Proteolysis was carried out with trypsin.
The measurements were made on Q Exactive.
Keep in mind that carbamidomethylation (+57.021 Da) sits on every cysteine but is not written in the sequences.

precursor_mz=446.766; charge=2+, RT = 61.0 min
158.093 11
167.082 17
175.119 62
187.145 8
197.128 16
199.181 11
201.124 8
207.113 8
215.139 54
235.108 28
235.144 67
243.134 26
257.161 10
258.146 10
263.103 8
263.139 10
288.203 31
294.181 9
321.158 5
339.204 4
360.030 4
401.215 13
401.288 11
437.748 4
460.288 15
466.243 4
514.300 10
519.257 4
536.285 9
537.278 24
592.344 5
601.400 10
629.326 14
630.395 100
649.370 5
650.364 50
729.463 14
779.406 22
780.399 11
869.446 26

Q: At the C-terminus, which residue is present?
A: Arginine, i.e. R.

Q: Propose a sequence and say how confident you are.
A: {"YVGLSVVR": "95%"}

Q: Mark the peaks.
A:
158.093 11 y1-NH3
167.082 17 ?
175.119 62 y1
187.145 8 ?
197.128 16 ?
199.181 11 ?
201.124 8 ?
207.113 8 ?
215.139 54 ?
235.108 28 ?
235.144 67 a2
243.134 26 ?
257.161 10 y2-NH3
258.146 10 int GLS
263.103 8 ?
263.139 10 b2
288.203 31 ?
294.181 9 ?
321.158 5 ?
339.204 4 ?
360.030 4 ?
401.215 13 ?
401.288 11 ?
437.748 4 ?
460.288 15 y4
466.243 4 ?
514.300 10 ?
519.257 4 ?
536.285 9 ?
537.278 24 ?
592.344 5 ?
601.400 10 ?
629.326 14 ?
630.395 100 y6
649.370 5 ?
650.364 50 ?
729.463 14 y7
779.406 22 ?
780.399 11 ?
869.446 26 ?